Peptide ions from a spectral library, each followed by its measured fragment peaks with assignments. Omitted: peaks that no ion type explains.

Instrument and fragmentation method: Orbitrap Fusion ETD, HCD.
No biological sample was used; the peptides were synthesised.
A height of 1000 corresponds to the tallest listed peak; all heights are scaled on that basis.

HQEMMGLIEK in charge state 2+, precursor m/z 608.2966
102.055;78 [imm E]
104.053;24 [imm M]
110.071;1000 [imm H]
129.102;258 [y1-H2O]
130.086;206 [y1-NH3]
147.113;346 [y1]
215.138;61 [int. IE-CO]
243.134;73 [int. IE]
248.114;65 [b2-H2O]
249.098;265 [b2-NH3]
258.111;42 [int. QE]
258.144;524 [y2-H2O]
266.124;431 [b2]
276.155;396 [y2]
302.151;21 [int. MGL]
357.637;56 [b6²⁺]
377.157;111 [b3-H2O]
389.149;32 [int. QEM]
389.239;207 [y3]
395.166;86 [b3]
414.179;22 [b7²⁺]
449.155;20 [int. EMMG]
526.208;83 [b4]
530.762;149 [y9-H2O²⁺]
559.345;164 [y5]
599.291;90 [parent-H2O²⁺]
657.247;106 [b5]
714.269;411 [b6]
799.355;172 [a7]
821.420;164 [y7]
827.352;743 [b7]
912.441;121 [a8]
923.403;18 [b8-NH3]
932.454;76 [y8-H2O]
940.438;313 [b8]
950.464;530 [y8]
1060.507;29 [y9-H2O]
1061.500;150 [y9-NH3]
1069.480;155 [b9]
1078.527;394 [y9]
Est. probability: 99%

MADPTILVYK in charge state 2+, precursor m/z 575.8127
104.053;565 [imm M]
129.102;156 [y1-H2O]
130.086;78 [y1-NH3]
136.075;106 [imm Y]
147.113;220 [y1]
175.090;740 [a2]
197.128;158 [int. TI-H2O]
199.107;78 [int. PT]
203.084;439 [b2]
213.159;41 [int. LV]
215.138;33 [int. TI]
294.180;123 [int. PTI-H2O]
310.176;208 [y2]
312.190;78 [int. PTI]
318.112;348 [b3]
417.259;412 [y7²⁺]
425.276;212 [int. PTIL]
427.223;75 [int. DPTI]
522.330;236 [y4]
524.341;173 [int. PTILV]
566.801;41 [parent-H2O²⁺]
635.414;120 [y5]
736.459;192 [y6]
833.512;1000 [y7]
948.540;559 [y8]
1019.578;398 [y9]
Est. probability: 99%

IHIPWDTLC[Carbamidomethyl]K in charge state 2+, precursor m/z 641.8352
110.071;43 [imm H]
129.102;13 [y1-H2O]
133.043;17 [imm C(cam)]
147.112;17 [y1]
223.155;157 [a2]
251.150;997 [b2]
256.144;11 [int. PW-CO]
284.139;24 [int. PW]
289.132;12 [y2-H2O]
307.143;106 [y2]
346.223;29 [b3-H2O]
364.234;561 [b3]
399.165;69 [int. PWD]
420.229;29 [y3]
460.222;20 [y7²⁺]
500.213;51 [int. PWDT]
512.252;10 [int. IPWD]
521.275;85 [y4]
585.296;79 [y9²⁺]
613.296;59 [int. PWDTL]
636.301;56 [y5]
773.328;32 [int. PWDTLC[Carbamidomethyl]]
822.383;43 [y6]
901.420;39 [y7-H2O]
919.433;1000 [y7]
1014.514;18 [y8-H2O]
1032.517;291 [y8]
Est. probability: 99%

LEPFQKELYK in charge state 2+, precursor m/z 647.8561
102.055;11 [imm E]
120.081;11 [imm F]
129.102;69 [y1-H2O]
130.086;48 [y1-NH3]
136.076;100 [imm Y]
147.113;109 [y1]
215.139;267 [a2]
217.133;103 [int. PF-CO]
243.134;145 [b2]
245.128;62 [int. PF]
276.134;23 [int. FQ]
310.174;62 [y2]
373.187;60 [int. PFQ]
423.259;21 [y3]
478.267;44 [y7²⁺]
501.279;30 [int. PFQK]
517.788;28 [y8-H2O²⁺]
518.282;34 [y8-NH3²⁺]
526.792;1000 [y8²⁺]
534.295;34 [y4-H2O]
552.300;50 [y4]
582.306;91 [y9-H2O²⁺]
591.312;26 [y9²⁺]
630.326;53 [int. PFQKE]
680.397;89 [y5]
743.403;79 [b6]
791.424;37 [y6-NH3]
808.454;129 [y6]
937.512;29 [y7-H2O]
955.524;119 [y7]
1052.576;375 [y8]
Est. probability: 99%

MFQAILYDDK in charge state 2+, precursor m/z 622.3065
101.071;237 [imm Q]
104.053;226 [imm M]
120.081;908 [imm F]
129.102;330 [y1-H2O]
130.086;126 [y1-NH3]
136.075;341 [imm Y]
147.113;346 [y1]
251.121;1000 [a2]
262.139;506 [y2]
279.113;181 [b2]
313.188;107 [int. QAI]
347.169;61 [int. FQA]
377.165;251 [y3]
394.122;44 [int. YDD]
407.173;209 [b3]
474.243;178 [y8-H2O²⁺]
478.208;180 [b4]
540.229;513 [y4]
591.293;51 [b5]
653.318;518 [y5]
766.392;334 [y6]
837.433;536 [y7]
948.467;340 [y8-NH3]
965.492;268 [y8]
1112.561;129 [y9]
Est. probability: 99%